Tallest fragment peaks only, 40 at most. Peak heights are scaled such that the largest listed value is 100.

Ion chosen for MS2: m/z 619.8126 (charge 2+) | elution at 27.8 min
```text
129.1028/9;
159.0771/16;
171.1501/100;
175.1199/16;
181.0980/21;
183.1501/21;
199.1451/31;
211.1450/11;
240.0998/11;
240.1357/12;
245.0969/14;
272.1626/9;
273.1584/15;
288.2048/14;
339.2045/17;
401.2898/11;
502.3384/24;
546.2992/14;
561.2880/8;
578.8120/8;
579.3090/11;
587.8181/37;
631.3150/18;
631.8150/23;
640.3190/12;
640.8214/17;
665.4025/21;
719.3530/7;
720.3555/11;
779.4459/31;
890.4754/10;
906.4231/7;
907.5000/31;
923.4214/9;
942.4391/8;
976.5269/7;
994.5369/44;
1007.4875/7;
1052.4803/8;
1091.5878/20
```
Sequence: M[+15.9949]PSQNYTILR (99%)
Modified residues: oxidation on M1 | Formula: C53H87N15O17S | Calculated mass: 1237.6125 Da | Precursor mass error: -1.5 ppm | Bond coverage: 9 of 9 | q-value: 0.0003 | Source protein: Protein ref(2)P (ref(2)P, P14199) | Residues the ladder does not order: none
Marked peaks: 175.1199 -> y(1), 181.0980 -> b(2)-CH4SO, 245.0969 -> b(2), 288.2048 -> y(2), 401.2898 -> y(3), 502.3384 -> y(4), 546.2992 -> y(9)++, 587.8181 -> precursor-CH4SO++, 665.4025 -> y(5), 779.4459 -> y(6), 890.4754 -> y(7)-NH3, 907.5000 -> y(7), 976.5269 -> y(8)-H2O, 994.5369 -> y(8), 1091.5878 -> y(9)

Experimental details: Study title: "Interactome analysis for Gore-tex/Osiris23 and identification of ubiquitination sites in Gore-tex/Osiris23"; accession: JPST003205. Sample source (organism): Drosophila melanogaster. Sample details: strain: Schneider 2 (S2) cells; material: cultured cells; medium: Sf-900II serum-free medium. Digestion of the proteins employed trypsin.